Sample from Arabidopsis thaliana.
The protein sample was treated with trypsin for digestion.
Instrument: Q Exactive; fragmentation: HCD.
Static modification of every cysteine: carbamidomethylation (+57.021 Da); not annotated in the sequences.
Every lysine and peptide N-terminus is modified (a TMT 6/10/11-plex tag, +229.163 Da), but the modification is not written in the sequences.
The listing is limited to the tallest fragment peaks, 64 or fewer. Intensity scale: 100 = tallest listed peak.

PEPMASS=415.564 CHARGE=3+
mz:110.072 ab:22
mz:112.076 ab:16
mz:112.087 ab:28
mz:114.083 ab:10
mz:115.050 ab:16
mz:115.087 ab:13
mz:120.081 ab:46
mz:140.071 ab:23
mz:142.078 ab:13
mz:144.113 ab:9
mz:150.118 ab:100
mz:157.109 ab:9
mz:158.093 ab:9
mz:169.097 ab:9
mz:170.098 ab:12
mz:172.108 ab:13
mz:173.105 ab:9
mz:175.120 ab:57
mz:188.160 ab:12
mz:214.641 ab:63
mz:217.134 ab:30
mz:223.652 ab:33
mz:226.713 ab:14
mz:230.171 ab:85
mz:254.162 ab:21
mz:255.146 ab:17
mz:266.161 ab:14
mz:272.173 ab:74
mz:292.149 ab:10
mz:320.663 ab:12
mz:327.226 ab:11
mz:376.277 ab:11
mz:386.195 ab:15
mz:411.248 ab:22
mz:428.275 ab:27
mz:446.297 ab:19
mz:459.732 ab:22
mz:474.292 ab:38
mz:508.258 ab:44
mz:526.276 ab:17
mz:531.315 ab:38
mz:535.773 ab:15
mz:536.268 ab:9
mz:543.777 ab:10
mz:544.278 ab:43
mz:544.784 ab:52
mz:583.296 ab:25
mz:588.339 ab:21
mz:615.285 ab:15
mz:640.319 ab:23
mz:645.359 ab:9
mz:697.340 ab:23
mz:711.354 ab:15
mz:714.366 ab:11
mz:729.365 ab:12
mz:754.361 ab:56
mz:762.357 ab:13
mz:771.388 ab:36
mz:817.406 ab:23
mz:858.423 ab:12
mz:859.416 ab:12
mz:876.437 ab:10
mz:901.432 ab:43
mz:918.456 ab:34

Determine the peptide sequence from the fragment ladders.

The neutral mass calculated from the precursor m/z 415.564 and charge 3+ is 1243.670 Da.

y ions read from the C-terminal end; the starting point is water plus a proton (19.018):
y1 175.120: +156.102 = R
y2 272.173: +97.053 = P
y3 428.275: +156.102 = R
y? 714.366: +286.091 = a gap that this step does not resolve
y? 771.388: +57.022 = G
y? 918.456: +147.068 = F
From the final y ion to the whole peptide (MH+): 326.22 = P with the terminal +229.16

Stepping through the b ions from the N-terminus, beginning from a proton (1.007):
b1 327.226: +326.219 = P with the terminal +229.16
b2 474.292: +147.066 = F
b3 531.315: +57.023 = G
b4 588.339: +57.024 = G
b5 645.359: +57.020 = G
b7 817.406: +172.047 = perhaps D + G (order unknown)
Subtract the last b ion from the whole peptide (MH+, less water): 409.26 = a gap that this step does not resolve

Result: PFGGG<172.047>RPR, incomplete where a mass is shown.

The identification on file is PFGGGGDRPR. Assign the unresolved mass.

GD weighs 172.048, for the gap of 172.047.
Whole peptide: calculated 1243.662 Da, measured 1243.670.

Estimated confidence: 90%
Peak labels:
y1: 175.120
y2: 272.173
y3: 428.275
y3(2+): 214.641
y7: 714.366
y8: 771.388
y8(2+): 386.195
y9: 918.456
y9(2+): 459.732
b1: 327.226
b2: 474.292
b3: 531.315
b4: 588.339
b5: 645.359
b7: 817.406
y1-H2O: 157.109
y1-NH3: 158.093
y2-H2O: 254.162
y2-NH3: 255.146
y3-NH3: 411.248
y4-NH3: 526.276
y5-NH3: 583.296
y5-NH3(2+): 292.149
y6-NH3: 640.319
y6-NH3(2+): 320.663
y7-NH3: 697.340
y8-NH3: 754.361
y9-NH3: 901.432
a2: 446.297
int. GG: 115.050
immonium R-NH3: 112.087
immonium F: 120.081
tag ion: 230.171